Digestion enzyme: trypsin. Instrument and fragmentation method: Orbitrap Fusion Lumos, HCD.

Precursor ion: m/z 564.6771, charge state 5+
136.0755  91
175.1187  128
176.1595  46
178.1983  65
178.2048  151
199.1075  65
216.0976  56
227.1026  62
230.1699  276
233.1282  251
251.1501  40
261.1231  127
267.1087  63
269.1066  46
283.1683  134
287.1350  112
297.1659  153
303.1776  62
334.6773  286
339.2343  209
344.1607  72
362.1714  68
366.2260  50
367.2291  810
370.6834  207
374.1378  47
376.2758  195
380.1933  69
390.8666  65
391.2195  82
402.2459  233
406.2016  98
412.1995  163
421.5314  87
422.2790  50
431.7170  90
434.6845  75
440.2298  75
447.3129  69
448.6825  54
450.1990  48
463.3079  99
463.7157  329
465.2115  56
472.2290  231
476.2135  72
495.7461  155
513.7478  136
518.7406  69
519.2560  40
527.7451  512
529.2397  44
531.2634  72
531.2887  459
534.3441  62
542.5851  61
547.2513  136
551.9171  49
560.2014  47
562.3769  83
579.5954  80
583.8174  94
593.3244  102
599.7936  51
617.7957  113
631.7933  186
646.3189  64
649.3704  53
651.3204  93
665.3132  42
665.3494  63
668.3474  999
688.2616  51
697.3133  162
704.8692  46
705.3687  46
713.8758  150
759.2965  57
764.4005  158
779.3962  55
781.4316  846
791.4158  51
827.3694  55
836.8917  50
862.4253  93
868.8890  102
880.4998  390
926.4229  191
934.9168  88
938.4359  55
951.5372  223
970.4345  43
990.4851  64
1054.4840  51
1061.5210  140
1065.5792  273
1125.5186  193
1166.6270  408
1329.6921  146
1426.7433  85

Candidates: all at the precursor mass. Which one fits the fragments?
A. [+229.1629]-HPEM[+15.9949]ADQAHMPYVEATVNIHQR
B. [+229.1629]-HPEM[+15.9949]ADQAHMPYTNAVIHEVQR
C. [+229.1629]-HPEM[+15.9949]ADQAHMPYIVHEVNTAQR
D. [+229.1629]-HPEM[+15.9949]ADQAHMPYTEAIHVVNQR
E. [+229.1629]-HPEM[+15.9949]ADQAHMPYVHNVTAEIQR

The peptide is [+229.1629]-HPEM[+15.9949]ADQAHMPYTNAVIHEVQR (B).

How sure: confident, 99%
Peak assignments: 136.0755 -> immonium Y | 175.1187 -> y(1) | 199.1075 -> int(PE-CO) | 216.0976 -> int(TN) | 227.1026 -> int(PE) | 230.1699 -> cleaved tag | 233.1282 -> int(PY-CO) | 251.1501 -> int(IH) | 261.1231 -> int(PY) | 267.1087 -> int(HE) | 269.1066 -> int(HM) | 287.1350 -> int(TNA) | 297.1659 -> b(3)^2 | 303.1776 -> y(2) | 334.6773 -> y(5)^2 | 339.2343 -> a(1) | 344.1607 -> int(PYT-H2O) | 362.1714 -> int(PYT) | 367.2291 -> b(1) | 370.6834 -> b(4)^2 | 374.1378 -> int(PEM[+15.9949]) | 380.1933 -> int(IHE) | 391.2195 -> y(6)^2 | 402.2459 -> y(3) | 406.2016 -> b(5)^2 | 421.5314 -> b(9)^3 | 450.1990 -> int(YTNA) | 463.7157 -> b(6)^2 | 465.2115 -> b(10)^3 | 476.2135 -> int(PYTN) | 518.7406 -> b(7)-H2O^2 | 527.7451 -> b(7)^2 | 531.2887 -> y(4) | 547.2513 -> int(PYTNA) | 551.9171 -> b(12)^3 | 560.2014 -> int(PEM[+15.9949]AD) | 583.8174 -> y(10)^2 | 593.3244 -> b(3) | 631.7933 -> b(9)^2 | 646.3189 -> int(PYTNAV) | 651.3204 -> y(5)-NH3 | 665.3494 -> y(11)^2 | 668.3474 -> y(5) | 688.2616 -> int(PEM[+15.9949]ADQ) | 697.3133 -> b(10)^2 | 704.8692 -> y(12)-H2O^2 | 705.3687 -> y(12)-NH3^2 | 713.8758 -> y(12)^2 | 764.4005 -> y(6)-NH3 | 779.3962 -> y(13)^2 | 781.4316 -> y(6) | 827.3694 -> b(12)^2 | 862.4253 -> b(6)-CH4SO | 868.8890 -> b(13)-H2O^2 | 880.4998 -> y(7) | 926.4229 -> b(6) | 934.9168 -> b(14)^2 | 951.5372 -> y(8) | 970.4345 -> b(15)^2 | 990.4851 -> b(7)-CH4SO | 1054.4840 -> b(7) | 1061.5210 -> b(8)-CH4SO | 1065.5792 -> y(9) | 1125.5186 -> b(8) | 1166.6270 -> y(10) | 1329.6921 -> y(11) | 1426.7433 -> y(12)